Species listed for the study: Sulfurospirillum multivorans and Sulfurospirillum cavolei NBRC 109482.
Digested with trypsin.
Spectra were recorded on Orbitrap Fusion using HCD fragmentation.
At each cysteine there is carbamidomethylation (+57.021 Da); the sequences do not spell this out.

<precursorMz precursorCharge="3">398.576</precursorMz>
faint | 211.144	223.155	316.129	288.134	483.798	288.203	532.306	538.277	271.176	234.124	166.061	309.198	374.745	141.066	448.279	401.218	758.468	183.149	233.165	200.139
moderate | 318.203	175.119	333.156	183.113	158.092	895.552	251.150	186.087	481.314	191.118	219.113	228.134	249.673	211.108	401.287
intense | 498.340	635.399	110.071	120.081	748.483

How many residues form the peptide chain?
Number of residues: 10.

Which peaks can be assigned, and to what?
{"110.071": "imm. H", "120.081": "imm. F", "158.092": "y1-NH3", "175.119": "y1", "183.149": "PL-CO internal", "186.087": "NA internal", "191.118": "AF-CO internal", "200.139": "a2", "211.108": "b2-NH3", "211.144": "PL internal", "219.113": "AF internal", "223.155": "LH-CO internal", "228.134": "b2", "249.673": "y4^2", "251.150": "LH internal", "271.176": "a3", "288.203": "y2", "318.203": "y5^2", "333.156": "NAF internal", "374.745": "y6^2", "401.287": "y3", "448.279": "y7^2", "481.314": "y4-NH3", "483.798": "y8^2", "498.340": "y4", "532.306": "y9-NH3^2", "635.399": "y5", "748.483": "y6", "895.552": "y7"}

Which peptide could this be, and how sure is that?
LNAFLHPLIR [confident, 99%]

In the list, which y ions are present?
y1, y2, y3, y4, y5, y6, y7 and y8.